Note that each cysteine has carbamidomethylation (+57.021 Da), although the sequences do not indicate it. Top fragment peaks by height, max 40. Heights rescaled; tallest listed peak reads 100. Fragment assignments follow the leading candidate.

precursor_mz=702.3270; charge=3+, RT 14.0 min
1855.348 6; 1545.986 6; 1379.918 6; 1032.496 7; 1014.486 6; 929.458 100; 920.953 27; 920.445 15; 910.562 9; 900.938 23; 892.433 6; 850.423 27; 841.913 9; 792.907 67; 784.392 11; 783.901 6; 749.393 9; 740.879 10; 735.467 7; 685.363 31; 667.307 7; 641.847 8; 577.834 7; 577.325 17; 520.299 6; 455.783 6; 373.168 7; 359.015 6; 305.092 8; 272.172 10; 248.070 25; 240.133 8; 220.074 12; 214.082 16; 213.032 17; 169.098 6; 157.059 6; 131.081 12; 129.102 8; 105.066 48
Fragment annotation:
272.17  y2 +PR
910.56  y8
455.78  y8++
520.30  y9++ +E
577.33  y10++ +N
641.85  y11++ +E
685.36  y12++ +S
749.39  y13++ +Q
792.91  y14++ +S
850.42  y15++ +D
900.94  y16++ +T
929.46  y17++ +G
248.07  b2 +SC
305.09  b3 +G
735.47  y6-NH3
740.88  y13-NH3++
783.90  y14-H2O++
784.39  y14-NH3++
841.91  y15-NH3++
892.43  y16-NH3++
920.45  y17-H2O++
220.07  a2
920.95  y17-H2O++ iso1
Peptide matches: {"SCGTDSQSENEASPVKRPR": "high"}
Modifications: only the fixed ones; Mass error: -0.6 ppm; Share of listed intensity explained: 72%; Order not shown by the fragments: S1-C2, A12-R17, P18-R19

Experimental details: Acquired with HCD fragmentation. These are synthetic peptides, not a digest.